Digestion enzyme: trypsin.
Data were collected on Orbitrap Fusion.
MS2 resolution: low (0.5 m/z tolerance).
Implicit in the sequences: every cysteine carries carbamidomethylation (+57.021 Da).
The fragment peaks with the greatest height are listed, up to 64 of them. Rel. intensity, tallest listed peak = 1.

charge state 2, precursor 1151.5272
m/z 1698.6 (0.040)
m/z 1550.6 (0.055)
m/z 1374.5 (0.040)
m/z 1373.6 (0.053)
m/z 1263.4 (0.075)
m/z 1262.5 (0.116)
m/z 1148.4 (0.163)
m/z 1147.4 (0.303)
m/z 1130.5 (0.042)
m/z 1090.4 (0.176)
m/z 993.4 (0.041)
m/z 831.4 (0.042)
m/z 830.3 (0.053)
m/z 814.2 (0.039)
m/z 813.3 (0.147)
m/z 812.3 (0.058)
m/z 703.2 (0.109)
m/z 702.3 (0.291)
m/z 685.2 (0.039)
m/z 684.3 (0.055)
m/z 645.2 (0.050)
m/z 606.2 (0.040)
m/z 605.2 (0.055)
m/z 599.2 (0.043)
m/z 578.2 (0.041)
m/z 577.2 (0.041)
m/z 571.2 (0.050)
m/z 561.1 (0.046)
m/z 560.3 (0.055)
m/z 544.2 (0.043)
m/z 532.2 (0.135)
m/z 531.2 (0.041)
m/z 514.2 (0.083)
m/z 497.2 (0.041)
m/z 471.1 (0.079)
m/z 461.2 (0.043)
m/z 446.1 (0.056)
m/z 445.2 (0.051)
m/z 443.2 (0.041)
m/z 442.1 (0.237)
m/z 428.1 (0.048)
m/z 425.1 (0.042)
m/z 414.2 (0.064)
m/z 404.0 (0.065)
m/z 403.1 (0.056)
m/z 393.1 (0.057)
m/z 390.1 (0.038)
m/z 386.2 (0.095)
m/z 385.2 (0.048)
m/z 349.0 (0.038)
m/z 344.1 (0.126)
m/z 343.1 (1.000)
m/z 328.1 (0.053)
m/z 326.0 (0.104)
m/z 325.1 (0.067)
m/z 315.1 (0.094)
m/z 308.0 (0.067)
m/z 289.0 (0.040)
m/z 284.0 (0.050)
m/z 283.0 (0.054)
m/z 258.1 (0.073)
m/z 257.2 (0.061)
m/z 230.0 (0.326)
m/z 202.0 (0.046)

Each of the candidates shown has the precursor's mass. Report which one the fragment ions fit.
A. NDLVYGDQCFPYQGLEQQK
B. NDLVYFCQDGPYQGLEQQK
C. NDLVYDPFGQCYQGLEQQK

Best fit: B

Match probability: 99%
Annotation: y3 403.1, y4 532.2, y5 645.2, y6 702.3, y7 830.3, y8 993.4, y9 1090.4, y10 1147.4, y11 1262.5, y13 1550.6, b2 230.0, b3 343.1, b4 442.1, b5 605.2, y2-H2O 257.2, y2-NH3 258.1, y3-H2O 385.2, y3-NH3 386.2, y4-H2O 514.2, y6-H2O 684.3, y7-H2O 812.3, y7-NH3 813.3, y10-NH3 1130.5, y12-NH3 1373.6, b3-H2O 325.1, b3-NH3 326.0, b4-NH3 425.1, a2 202.0, a3 315.1, a4 414.2, a5 577.2, b4 13C 443.2, y6 13C 703.2, y7-NH3 13C 814.2, y10 13C 1148.4, y11 13C 1263.4, y12-NH3 13C 1374.5